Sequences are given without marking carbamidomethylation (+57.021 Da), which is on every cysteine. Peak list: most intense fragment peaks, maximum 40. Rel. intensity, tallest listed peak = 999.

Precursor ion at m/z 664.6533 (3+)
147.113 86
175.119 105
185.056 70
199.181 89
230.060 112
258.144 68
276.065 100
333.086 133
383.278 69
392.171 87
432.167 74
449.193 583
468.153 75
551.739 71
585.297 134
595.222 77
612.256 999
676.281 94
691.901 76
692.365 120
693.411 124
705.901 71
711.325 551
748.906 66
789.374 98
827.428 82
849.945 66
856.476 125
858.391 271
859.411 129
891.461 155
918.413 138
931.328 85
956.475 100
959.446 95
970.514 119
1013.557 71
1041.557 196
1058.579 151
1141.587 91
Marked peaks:
147.113,y1
585.297,y4
827.428,y6
956.475,y7
1141.587,y9
692.365,y11^2+
748.906,y12^2+
276.065,b2
333.086,b3
258.144,y2-17
849.945,y14-18^2+
What it could be: {"CDGYILEGKELEFYQK": "confident"}
Modifications: only the fixed ones | Formula: C90H134N20O29S | Precursor error: +1.7 ppm | Matched intensity: 17% | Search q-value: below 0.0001 | Species: Ectocarpus siliculosus | Residues the ladder does not order: C1-D2, L6-E7, G8-K9, L11-E12, F13-Q15

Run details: The sample was taken from Ectocarpus siliculosus. The sample: strain: Ec32; material: histones from isolated nuclei; extract: acid-extracted histones, SDS-PAGE gel band, protease digest. The digest was prepared with trypsin. MS2 spectra: HCD, acquired on Q Exactive HF-X.